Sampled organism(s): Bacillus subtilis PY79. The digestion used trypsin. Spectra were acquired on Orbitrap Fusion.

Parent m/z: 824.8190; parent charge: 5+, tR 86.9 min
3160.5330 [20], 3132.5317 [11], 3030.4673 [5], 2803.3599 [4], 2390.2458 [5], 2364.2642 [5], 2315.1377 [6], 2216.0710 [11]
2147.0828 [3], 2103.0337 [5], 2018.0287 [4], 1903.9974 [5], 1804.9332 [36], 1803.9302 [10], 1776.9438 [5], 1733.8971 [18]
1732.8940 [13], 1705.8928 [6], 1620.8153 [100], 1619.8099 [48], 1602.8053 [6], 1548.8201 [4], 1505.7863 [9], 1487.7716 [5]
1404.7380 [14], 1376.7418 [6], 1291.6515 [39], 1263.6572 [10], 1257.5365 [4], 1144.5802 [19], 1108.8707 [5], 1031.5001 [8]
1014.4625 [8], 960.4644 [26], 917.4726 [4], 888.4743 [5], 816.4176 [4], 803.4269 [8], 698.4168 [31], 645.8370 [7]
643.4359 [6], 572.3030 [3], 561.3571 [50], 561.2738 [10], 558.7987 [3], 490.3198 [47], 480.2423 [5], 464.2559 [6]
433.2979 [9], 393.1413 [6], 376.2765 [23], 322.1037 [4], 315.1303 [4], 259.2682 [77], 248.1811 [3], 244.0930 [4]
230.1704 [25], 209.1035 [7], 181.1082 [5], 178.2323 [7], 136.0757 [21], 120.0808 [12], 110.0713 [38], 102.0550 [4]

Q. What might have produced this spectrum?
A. [TMT6plex]-ESN[Deamidated]RQDALFITDLAVNEENEERLNEYVHAGGK[TMT6plex] 95%

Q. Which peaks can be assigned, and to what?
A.
m/z 102.0550: imm E
m/z 110.0713: imm H
m/z 120.0808: imm F
m/z 136.0757: imm Y
m/z 181.1082: internal HA-CO
m/z 209.1035: internal HA
m/z 230.1704: tag ion
m/z 244.0930: internal QD
m/z 315.1303: internal QDA
m/z 376.2765: y1
m/z 433.2979: y2
m/z 490.3198: y3
m/z 561.2738: b3
m/z 561.3571: y4
m/z 698.4168: y5
m/z 960.4644: b6
m/z 1014.4625: b7-NH3
m/z 1031.5001: b7
m/z 1144.5802: b8
m/z 1263.6572: a9
m/z 1291.6515: b9
m/z 1376.7418: a10
m/z 1404.7380: b10
m/z 1487.7716: b11-H2O
m/z 1505.7863: b11
m/z 1602.8053: b12-H2O
m/z 1620.8153: b12
m/z 1705.8928: a13
m/z 1733.8971: b13
m/z 1776.9438: a14
m/z 1804.9332: b14
m/z 1903.9974: b15
m/z 2018.0287: b16
m/z 2103.0337: y16
m/z 2147.0828: b17
m/z 3132.5317: a25
m/z 3160.5330: b25